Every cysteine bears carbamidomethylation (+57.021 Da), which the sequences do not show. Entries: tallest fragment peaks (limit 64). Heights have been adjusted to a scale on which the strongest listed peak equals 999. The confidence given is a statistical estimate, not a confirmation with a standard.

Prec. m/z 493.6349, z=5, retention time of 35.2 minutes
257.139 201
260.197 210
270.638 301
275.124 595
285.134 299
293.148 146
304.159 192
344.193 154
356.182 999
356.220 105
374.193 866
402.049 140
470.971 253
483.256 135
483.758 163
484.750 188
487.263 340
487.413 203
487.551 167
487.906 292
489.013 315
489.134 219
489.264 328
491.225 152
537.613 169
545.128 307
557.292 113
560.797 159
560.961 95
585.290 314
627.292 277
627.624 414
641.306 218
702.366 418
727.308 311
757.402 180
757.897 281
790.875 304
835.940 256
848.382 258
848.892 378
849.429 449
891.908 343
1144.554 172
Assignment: HHVPNPSN(deam)GELHSQYHGYYVK (strong, 85%)
Modified residues: deamidation on N8 | Formula: C111H154N32O33 | Monoisotopic mass: 2463.1356 Da | Share of listed intensity explained: 41% | Bond coverage: 8 of 20 | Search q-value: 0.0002 | From protein: Junctophilin-1 (Jph1, Q9ET80) | Protein positions: 535-555 | Precursor neutral mass: 2463.138 Da | Order not fixed by the main ion series: P4-N5, G9-L11, S13-K21
Labelled peaks: 275.124 is b2, 293.148 is b5(2+), 356.182 is b3-18, 374.193 is b3, 557.292 is a5, 585.290 is b5, 627.292 is y16(3+), 627.624 is y16(3+)+i, 641.306 is y10(2+), 790.875 is y13(2+), 848.382 is y14(2+), 891.908 is y15(2+), 1144.554 is y9

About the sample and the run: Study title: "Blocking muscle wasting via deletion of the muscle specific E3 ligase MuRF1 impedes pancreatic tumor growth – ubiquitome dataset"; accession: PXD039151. The sample is from Mus musculus. Conditions of this sample: material: tibialis anterior muscle (pooled); extract: diGly (K-ε-GG) ubiquitin remnant peptide enrichment. Proteolytic enzyme: trypsin. MS2 spectra: HCD, acquired on Orbitrap Fusion Lumos.